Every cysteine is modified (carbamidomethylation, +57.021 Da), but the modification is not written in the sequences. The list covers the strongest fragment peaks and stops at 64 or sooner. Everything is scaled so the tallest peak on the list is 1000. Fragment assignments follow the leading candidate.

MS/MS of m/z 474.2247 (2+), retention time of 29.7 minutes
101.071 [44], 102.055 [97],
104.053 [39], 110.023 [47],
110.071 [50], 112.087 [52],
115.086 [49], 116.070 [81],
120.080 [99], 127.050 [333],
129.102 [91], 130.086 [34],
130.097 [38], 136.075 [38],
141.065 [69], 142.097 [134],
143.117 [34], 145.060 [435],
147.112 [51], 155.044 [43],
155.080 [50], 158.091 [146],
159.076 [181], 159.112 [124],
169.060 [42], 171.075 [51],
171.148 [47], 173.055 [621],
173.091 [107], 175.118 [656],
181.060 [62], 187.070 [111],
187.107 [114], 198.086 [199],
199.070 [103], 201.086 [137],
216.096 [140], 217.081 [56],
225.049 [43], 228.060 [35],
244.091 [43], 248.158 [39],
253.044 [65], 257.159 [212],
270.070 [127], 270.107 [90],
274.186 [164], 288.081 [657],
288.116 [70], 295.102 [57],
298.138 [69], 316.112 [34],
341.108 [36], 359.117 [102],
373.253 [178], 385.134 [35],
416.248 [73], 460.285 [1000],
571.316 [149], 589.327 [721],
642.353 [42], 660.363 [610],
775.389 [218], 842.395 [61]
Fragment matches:
* 175.12 = y1
* 274.19 = y2
* 373.25 = y3
* 460.29 = y4
* 589.33 = y5
* 660.36 = y6
* 775.39 = y7
* 173.06 = b2
* 288.08 = b3
* 359.12 = b4
* 158.09 = y1-NH3
* 257.16 = y2-NH3
* 571.32 = y5-H2O
* 642.35 = y6-H2O
* 155.04 = b2-H2O
* 270.07 = b3-H2O
* 341.11 = b4-H2O
* 145.06 = a2
* 159.08 = internal DA-CO
* 159.11 = internal SV-CO
* 173.09 = internal AE-CO
* 187.07 = internal DA
* 187.11 = internal SV
* 199.07 = internal ES-H2O
* 201.09 = internal AE
* 217.08 = internal ES
* 244.09 = internal GDA
* 270.11 = internal AES-H2O
* 288.12 = internal AES
* 316.11 = internal DAE
* 102.06 = imm. E
* 112.09 = imm. R-NH3
First choice: DGDAESVVR
Confidence in the match: 0.99
Mods: none
Elemental formula: C37H62N12O17
Theoretical neutral mass: 946.4356 Da
Error: -0.8 ppm
Cleavages seen: 7 of 8
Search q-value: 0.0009
Source protein: BMA-SUP-1 (bma-sup-1, A0A0K0K045)
Position in protein: 18-26
Taxon: Brugia malayi
Termini: one end was not made by the enzyme

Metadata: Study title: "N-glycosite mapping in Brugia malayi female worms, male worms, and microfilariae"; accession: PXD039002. The analysed material came from Brugia malayi. Experimental condition: material: microfilariae; time: microfilariae; treatment: PNGase F deglycosylation in 18O water; extract: total tryptic peptides (no enrichment). Protein cleavage by trypsin. Setup: Q Exactive, HCD.